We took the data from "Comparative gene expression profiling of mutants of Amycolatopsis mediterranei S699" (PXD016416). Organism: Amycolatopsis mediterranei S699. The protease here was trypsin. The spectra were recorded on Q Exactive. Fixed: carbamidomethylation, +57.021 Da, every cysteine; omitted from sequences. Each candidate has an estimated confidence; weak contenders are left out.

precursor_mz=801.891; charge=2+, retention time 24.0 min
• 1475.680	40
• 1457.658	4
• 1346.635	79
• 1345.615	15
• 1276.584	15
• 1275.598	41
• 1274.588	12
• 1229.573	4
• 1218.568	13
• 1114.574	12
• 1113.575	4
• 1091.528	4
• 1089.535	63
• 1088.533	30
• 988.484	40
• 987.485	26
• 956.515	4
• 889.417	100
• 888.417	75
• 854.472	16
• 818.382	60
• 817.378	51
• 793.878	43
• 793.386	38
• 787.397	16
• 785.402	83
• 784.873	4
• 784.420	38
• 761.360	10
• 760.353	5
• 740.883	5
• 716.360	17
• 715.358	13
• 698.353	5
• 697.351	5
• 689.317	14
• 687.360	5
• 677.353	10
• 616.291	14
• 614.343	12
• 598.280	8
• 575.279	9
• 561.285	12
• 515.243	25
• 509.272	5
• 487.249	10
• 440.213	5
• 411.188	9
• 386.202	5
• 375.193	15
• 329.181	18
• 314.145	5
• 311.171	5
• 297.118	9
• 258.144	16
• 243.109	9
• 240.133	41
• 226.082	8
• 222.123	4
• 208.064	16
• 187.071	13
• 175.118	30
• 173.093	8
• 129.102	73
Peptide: KEAGETVAGANAEAER - 99%
Modified residues: none; Chemical formula: C64H107N21O27; Monoisotopic mass: 1601.7645 Da; Explained intensity: 36%; Observed mass: 1601.767 Da; Order not shown by the fragments: K1-E2, A12-E13, A14-E15
Ion assignments:
• 1475.680	40 ?
• 1457.658	4 y15-NH3
• 1346.635	79 ?
• 1345.615	15 y14
• 1276.584	15 ?
• 1275.598	41 ?
• 1274.588	12 y13
• 1229.573	4 ?
• 1218.568	13 ?
• 1114.574	12 ?
• 1113.575	4 ?
• 1091.528	4 ?
• 1089.535	63 ?
• 1088.533	30 y11
• 988.484	40 ?
• 987.485	26 y10
• 956.515	4 ?
• 889.417	100 ?
• 888.417	75 y9
• 854.472	16 ?
• 818.382	60 ?
• 817.378	51 y8
• 793.878	43 ?
• 793.386	38 precursor-NH3^2+
• 787.397	16 ?
• 785.402	83 ?
• 784.873	4 ?
• 784.420	38 ?
• 761.360	10 ?
• 760.353	5 y7
• 740.883	5 ?
• 716.360	17 ?
• 715.358	13 b7
• 698.353	5 ?
• 697.351	5 b7-H2O
• 689.317	14 y6
• 687.360	5 a7
• 677.353	10 ?
• 616.291	14 b6
• 614.343	12 ?
• 598.280	8 b6-H2O
• 575.279	9 y5
• 561.285	12 ?
• 515.243	25 b5
• 509.272	5 ?
• 487.249	10 a5
• 440.213	5 ?
• 411.188	9 ?
• 386.202	5 b4
• 375.193	15 y3
• 329.181	18 b3
• 314.145	5 AGAN internal
• 311.171	5 b3-H2O
• 297.118	9 ?
• 258.144	16 b2
• 243.109	9 GAN internal
• 240.133	41 b2-H2O
• 226.082	8 ?
• 222.123	4 ?
• 208.064	16 ?
• 187.071	13 ?
• 175.118	30 y1
• 173.093	8 ?
• 129.102	73 ?